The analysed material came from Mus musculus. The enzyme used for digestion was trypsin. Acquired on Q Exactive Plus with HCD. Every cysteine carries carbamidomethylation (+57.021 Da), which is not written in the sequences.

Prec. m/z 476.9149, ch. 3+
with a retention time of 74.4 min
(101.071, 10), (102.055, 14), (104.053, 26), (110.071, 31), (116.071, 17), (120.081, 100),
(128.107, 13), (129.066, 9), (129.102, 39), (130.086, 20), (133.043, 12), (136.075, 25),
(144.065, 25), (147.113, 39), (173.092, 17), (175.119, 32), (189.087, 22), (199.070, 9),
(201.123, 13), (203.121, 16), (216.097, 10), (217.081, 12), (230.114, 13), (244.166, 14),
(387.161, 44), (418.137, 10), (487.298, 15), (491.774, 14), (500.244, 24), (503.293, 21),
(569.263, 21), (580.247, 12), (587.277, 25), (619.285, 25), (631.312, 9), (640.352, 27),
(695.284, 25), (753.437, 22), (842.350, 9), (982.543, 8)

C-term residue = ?
That is arginine (R).

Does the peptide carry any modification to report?
No, none.

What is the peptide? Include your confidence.
DTMVTQLHSQIR
Confidence: firm

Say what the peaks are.
y1 (175.119); y4 (503.293); y5 (640.352); y6 (753.437); y8 (982.543); y8^2 (491.774); b2 (217.081); b2-H2O (199.070); a2 (189.087); Imm-Q (101.071); Imm-M (104.053); Imm-H (110.071)
Looks chimeric with: RDDLSFCQEMK (3+, m/z 476.88): y1 (147.113); b3 (387.161); b4 (500.244); b5 (587.277); y5 (695.284); y6 (842.350)